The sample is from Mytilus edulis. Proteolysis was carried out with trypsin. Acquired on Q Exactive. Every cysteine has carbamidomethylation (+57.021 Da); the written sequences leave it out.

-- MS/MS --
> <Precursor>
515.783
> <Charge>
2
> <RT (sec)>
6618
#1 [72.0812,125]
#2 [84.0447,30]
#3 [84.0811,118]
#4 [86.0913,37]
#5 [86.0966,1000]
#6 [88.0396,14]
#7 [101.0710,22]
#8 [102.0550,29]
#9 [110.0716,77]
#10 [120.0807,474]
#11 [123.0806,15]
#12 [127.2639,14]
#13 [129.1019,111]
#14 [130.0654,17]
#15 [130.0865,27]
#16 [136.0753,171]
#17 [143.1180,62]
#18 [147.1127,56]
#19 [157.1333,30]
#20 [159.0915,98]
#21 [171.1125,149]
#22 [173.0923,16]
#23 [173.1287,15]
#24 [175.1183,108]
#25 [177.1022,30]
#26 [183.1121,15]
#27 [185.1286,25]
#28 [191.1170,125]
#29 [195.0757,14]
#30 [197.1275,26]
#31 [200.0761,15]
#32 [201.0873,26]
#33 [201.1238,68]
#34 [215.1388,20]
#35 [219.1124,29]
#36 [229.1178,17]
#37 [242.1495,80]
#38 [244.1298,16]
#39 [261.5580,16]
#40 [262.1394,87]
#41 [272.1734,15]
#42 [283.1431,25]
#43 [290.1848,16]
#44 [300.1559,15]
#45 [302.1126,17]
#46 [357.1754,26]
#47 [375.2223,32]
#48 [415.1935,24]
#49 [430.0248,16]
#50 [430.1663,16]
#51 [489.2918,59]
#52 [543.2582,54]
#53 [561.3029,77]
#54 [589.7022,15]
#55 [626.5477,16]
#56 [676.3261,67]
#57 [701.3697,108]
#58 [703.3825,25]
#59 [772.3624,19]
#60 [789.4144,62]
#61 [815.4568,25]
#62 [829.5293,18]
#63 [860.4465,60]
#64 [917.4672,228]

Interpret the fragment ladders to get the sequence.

The precursor ion (m/z 515.783, charge 2+) has a neutral mass of 1029.551 Da.

Stepping through the y ions from the C-terminus, beginning from water plus a proton (19.018):
y1 147.1127: +128.0949 = K
y2 262.1394: +115.0267 = D
y3 375.2223: +113.0829 = L/I
y4 561.3029: +186.0806 = W
y5 676.3261: +115.0232 = D
y6 789.4144: +113.0883 = L/I
y7 860.4465: +71.0321 = A
y8 917.4672: +57.0207 = G
MH+ minus the last y ion: 113.09 = L/I

b series, read from the N-terminus, beginning at a proton (1.007):
b2 171.1125: +170.1052 = a gap (could be A + V, or G + L/I, in either order)
b3 242.1495: +71.0370 = A

Match = IGALDWIDK, mass (calc.) = 1029.549 Da. Telling L from I takes more than these masses.

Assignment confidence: 99%
Peak assignments: Imm-K-NH3 = 84.0811; Imm-L/I = 86.0966; Imm-D = 88.0396; y(1)-H2O = 129.1019; y(1)-NH3 = 130.0865; a(2) = 143.1180; y(1) = 147.1127; int AL-CO = 157.1333; Imm-W = 159.0915; b(2) = 171.1125; int AL = 185.1286; int LD-CO = 201.1238; int LD = 229.1178; b(3) = 242.1495; y(2)-H2O = 244.1298; y(2) = 262.1394; int ALD = 300.1559; int DW = 302.1126; int GALD = 357.1754; y(3) = 375.2223; int LDW = 415.1935; y(4) = 561.3029; y(5) = 676.3261; y(6) = 789.4144; y(7) = 860.4465; y(8) = 917.4672